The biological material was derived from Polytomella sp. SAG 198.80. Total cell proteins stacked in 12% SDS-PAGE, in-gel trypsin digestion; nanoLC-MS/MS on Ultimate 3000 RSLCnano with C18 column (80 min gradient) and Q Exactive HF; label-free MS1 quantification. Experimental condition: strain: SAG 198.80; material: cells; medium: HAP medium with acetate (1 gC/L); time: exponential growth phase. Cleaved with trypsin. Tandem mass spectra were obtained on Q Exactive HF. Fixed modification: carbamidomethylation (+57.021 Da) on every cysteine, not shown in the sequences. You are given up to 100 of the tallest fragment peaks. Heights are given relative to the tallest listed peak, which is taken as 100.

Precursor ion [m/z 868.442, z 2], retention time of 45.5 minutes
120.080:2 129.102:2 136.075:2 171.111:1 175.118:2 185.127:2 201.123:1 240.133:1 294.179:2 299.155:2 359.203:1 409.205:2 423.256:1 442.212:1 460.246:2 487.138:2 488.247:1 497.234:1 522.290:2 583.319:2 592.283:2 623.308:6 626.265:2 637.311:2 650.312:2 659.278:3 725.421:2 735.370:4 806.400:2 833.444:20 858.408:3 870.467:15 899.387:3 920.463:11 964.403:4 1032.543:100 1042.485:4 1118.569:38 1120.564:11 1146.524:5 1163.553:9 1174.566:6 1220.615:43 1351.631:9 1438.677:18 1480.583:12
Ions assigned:
mz,ion
171.111,internal-VA
175.118,y1
185.127,b2
201.123,internal-LS
735.370,y7
1032.543,y10
1220.615,y12
1351.631,y13
1438.677,y14
Candidates, best first:
1. LALSMGMPTVTTVAGMR (90%)
Modifications: none; Formula: C73H130N20O22S3; Monoisotopic mass: 1734.8831 Da; Backbone bonds with an ion: 7 of 16; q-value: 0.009; Source protein: Carbamoyl phosphate synthase arginine-specific large chain, chloroplastic (PPAR00522_LOCUS9383, A0A7S0YCQ4); Location: 1003-1019; Order taken from the database: L1-A2, G6-M7, P8-V10, T11-M16